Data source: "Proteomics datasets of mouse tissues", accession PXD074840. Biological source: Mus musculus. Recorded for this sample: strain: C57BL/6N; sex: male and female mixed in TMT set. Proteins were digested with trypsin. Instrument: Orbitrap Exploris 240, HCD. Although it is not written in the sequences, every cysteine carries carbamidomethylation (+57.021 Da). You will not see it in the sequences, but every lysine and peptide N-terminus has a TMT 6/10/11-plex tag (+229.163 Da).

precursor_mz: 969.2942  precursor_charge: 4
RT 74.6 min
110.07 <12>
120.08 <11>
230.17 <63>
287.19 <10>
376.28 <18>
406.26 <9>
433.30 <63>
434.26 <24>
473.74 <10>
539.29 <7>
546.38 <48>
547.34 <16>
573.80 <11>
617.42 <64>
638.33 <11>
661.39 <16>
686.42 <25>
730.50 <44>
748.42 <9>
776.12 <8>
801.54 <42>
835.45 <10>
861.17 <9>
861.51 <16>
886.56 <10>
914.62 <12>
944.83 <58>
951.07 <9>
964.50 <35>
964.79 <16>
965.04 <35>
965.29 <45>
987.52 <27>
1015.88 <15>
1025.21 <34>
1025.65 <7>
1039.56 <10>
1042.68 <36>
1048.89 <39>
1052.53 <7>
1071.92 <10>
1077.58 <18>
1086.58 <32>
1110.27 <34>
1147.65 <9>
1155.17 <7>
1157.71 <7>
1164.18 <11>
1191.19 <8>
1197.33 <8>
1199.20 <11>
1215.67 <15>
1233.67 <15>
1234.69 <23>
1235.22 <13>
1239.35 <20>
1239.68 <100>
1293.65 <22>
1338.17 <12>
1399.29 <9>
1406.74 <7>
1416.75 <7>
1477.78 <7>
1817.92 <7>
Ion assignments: y1 (376.28), y2 (433.30), y3 (546.38), y4 (617.42), y5 (730.50), y6 (801.54), y7 (914.62), y8 (1042.68), y9 (1157.71), y13^2 (886.56), y14^2 (951.07), y15^3 (686.42), y18^3 (776.12), y19^2 (1199.20), y21^3 (861.17), y23^2 (1399.29), y27^3 (1071.92), y29^3 (1147.65), b1 (287.19), b2 (434.26), b3 (547.34), b4 (661.39), b5 (748.42), b6 (835.45), b7 (964.50), b8 (1077.58), b10 (1293.65), b11 (1406.74), b12 (1477.78), b16 (1817.92), b17^2 (987.52), b23^2 (1416.75), b23^3 (944.83), b25^3 (1025.21), b26^3 (1048.89), b27^3 (1086.58), b28^3 (1110.27), y8-NH3 (1025.65), y18-NH3^2 (1155.17), a2 (406.26), parent-H2O^4 (964.79), parent-NH3^4 (965.04), imm. F (120.08), tag ion (230.17), y21^3 M+1 (861.51), parent-NH3^4 M+1 (965.29)
Suggested sequence: GFLNSSELSELAAGPDREGSLKDQLALAIGK [99%]
Theoretical neutral mass: 3873.1456 Da
Mass error: +0.5 ppm
Share of listed intensity explained: 78%
Bond coverage: 24 of 30
From protein: Elongation factor Ts, mitochondrial (Tsfm, Q9CZR8)
Protein's organism: Mus musculus
Residues the ladder does not order: S9-E10, G14-D16, G19-K22